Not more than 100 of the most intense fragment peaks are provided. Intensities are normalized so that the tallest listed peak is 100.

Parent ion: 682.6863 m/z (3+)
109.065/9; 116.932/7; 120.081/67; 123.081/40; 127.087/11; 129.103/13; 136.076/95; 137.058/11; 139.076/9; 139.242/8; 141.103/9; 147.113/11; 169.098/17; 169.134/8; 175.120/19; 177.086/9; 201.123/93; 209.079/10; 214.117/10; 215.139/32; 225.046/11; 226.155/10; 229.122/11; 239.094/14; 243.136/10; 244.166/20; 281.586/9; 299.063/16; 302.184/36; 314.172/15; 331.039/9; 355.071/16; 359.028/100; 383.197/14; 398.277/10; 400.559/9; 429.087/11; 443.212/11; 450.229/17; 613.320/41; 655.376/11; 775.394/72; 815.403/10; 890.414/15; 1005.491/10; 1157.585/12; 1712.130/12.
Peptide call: (ac)-SIAELGIYPAVDPLDSTSR
Reliability: moderate
Neutral mass: 2045.037 Da
Peak labels:
- y1, 175.120
- y4, 450.229
- y7, 775.394
- y8, 890.414
- y11, 1157.585
- b2, 243.136
- b3, 314.172
- b4, 443.212
- b6, 613.320
- a2, 215.139
- imm. Y, 136.076

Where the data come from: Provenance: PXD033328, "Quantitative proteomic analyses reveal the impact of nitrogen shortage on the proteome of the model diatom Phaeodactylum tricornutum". Organism of origin: Phaeodactylum tricornutum. Sample conditions: strain: Pt1 CCMP2561; material: cells; time: 7 days. The peptides result from digestion with trypsin. The spectra come from Q Exactive HF, and fragmentation was by HCD.